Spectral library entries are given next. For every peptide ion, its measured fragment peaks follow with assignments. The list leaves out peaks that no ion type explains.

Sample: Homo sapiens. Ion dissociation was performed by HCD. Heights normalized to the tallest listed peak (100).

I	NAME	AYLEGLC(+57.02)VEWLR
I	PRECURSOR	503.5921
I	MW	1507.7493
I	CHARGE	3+
1) m/z 102.055: 16 = imm. E
2) m/z 133.043: 48 = imm. C(cam)
3) m/z 136.076: 56 = imm. Y
4) m/z 159.092: 15 = imm. W
5) m/z 175.119: 46 = y1
6) m/z 187.071: 3 = internal EG
7) m/z 201.123: 11 = internal VE-CO
8) m/z 207.113: 58 = a2
9) m/z 215.139: 21 = internal LE-CO
10) m/z 229.117: 18 = internal VE
11) m/z 232.112: 12 = internal C(+57.02)V-CO
12) m/z 235.107: 34 = b2
13) m/z 243.133: 28 = internal LE
14) m/z 260.106: 7 = internal C(+57.02)V
15) m/z 271.176: 10 = y2-NH3
16) m/z 282.146: 3 = internal LEG-H2O
17) m/z 288.203: 22 = y2
18) m/z 300.154: 23 = internal LEG
19) m/z 331.143: 5 = internal GLC(+57.02)
20) m/z 348.190: 7 = b3
21) m/z 389.148: 3 = internal C(+57.02)VE
22) m/z 474.282: 69 = y3
23) m/z 477.233: 3 = b4
24) m/z 506.264: 3 = a5
25) m/z 516.243: 5 = b5-H2O
26) m/z 534.256: 16 = b5
27) m/z 585.315: 19 = y4-H2O
28) m/z 603.326: 100 = y4
29) m/z 619.347: 9 = a6
30) m/z 647.339: 14 = b6
31) m/z 702.393: 65 = y5
32) m/z 862.420: 29 = y6
33) m/z 975.504: 2 = y7
34) m/z 1032.529: 17 = y8
35) m/z 1161.563: 2 = y9
Confidence: 0.99

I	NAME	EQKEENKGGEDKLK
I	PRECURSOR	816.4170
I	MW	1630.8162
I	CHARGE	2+
1) m/z 129.103: 73 = y1-H2O
2) m/z 130.087: 4 = y1-NH3
3) m/z 147.114: 7 = y1
4) m/z 240.098: 15 = b2-H2O
5) m/z 240.136: 8 = internal KE-H2O
6) m/z 242.187: 5 = y2-H2O
7) m/z 258.110: 5 = b2
8) m/z 258.144: 4 = internal KE
9) m/z 260.197: 26 = y2
10) m/z 370.282: 6 = y3-H2O
11) m/z 388.291: 29 = y3
12) m/z 497.236: 26 = b4-H2O
13) m/z 503.319: 15 = y4
14) m/z 515.245: 6 = b4
15) m/z 614.815: 4 = y11-H2O^2+
16) m/z 615.308: 4 = y11-NH3^2+
17) m/z 623.818: 5 = y11^2+
18) m/z 626.284: 16 = b5-H2O
19) m/z 677.819: 6 = b12-H2O^2+
20) m/z 687.873: 5 = y12^2+
21) m/z 689.385: 4 = y6
22) m/z 728.398: 4 = y7-H2O
23) m/z 734.368: 32 = b13-H2O^2+
24) m/z 743.374: 19 = b13^2+
25) m/z 746.405: 49 = y7
26) m/z 807.415: 100 = parent-H2O^2+
27) m/z 868.422: 6 = b7-H2O
28) m/z 874.506: 6 = y8
29) m/z 971.507: 6 = y9-NH3
30) m/z 988.546: 18 = y9
31) m/z 1099.577: 5 = y10-H2O
32) m/z 1117.593: 13 = y10
33) m/z 1226.522: 13 = b11-H2O
34) m/z 1228.623: 7 = y11-H2O
35) m/z 1244.560: 7 = b11
36) m/z 1246.636: 19 = y11
37) m/z 1374.725: 7 = y12
Confidence: 0.99

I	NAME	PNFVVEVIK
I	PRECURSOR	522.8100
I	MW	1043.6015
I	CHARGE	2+
1) m/z 120.082: 36 = imm. F
2) m/z 129.103: 31 = y1-H2O
3) m/z 130.087: 26 = y1-NH3
4) m/z 147.113: 33 = y1
5) m/z 171.150: 4 = internal VV-CO
6) m/z 184.109: 9 = a2
7) m/z 185.165: 6 = internal VI-CO
8) m/z 195.078: 15 = b2-NH3
9) m/z 199.145: 6 = internal VV
10) m/z 201.124: 8 = internal VE-CO
11) m/z 212.104: 100 = b2
12) m/z 213.160: 4 = internal VI
13) m/z 219.150: 6 = internal FV-CO
14) m/z 229.119: 32 = internal VE
15) m/z 234.125: 4 = internal NF-CO
16) m/z 247.145: 6 = internal FV
17) m/z 260.198: 21 = y2
18) m/z 262.118: 4 = internal NF
19) m/z 328.188: 57 = internal VVE
20) m/z 359.174: 41 = b3
21) m/z 359.267: 25 = y3
22) m/z 361.188: 22 = internal NFV
23) m/z 427.257: 20 = internal VVEV
24) m/z 441.216: 9 = b4-NH3
25) m/z 441.271: 6 = internal VEVI
26) m/z 458.243: 6 = b4
27) m/z 470.297: 7 = y4-H2O
28) m/z 475.255: 21 = internal FVVE
29) m/z 488.308: 28 = y4
30) m/z 587.381: 58 = y5
31) m/z 686.447: 25 = y6
32) m/z 833.519: 56 = y7
33) m/z 947.569: 29 = y8
Confidence: 0.99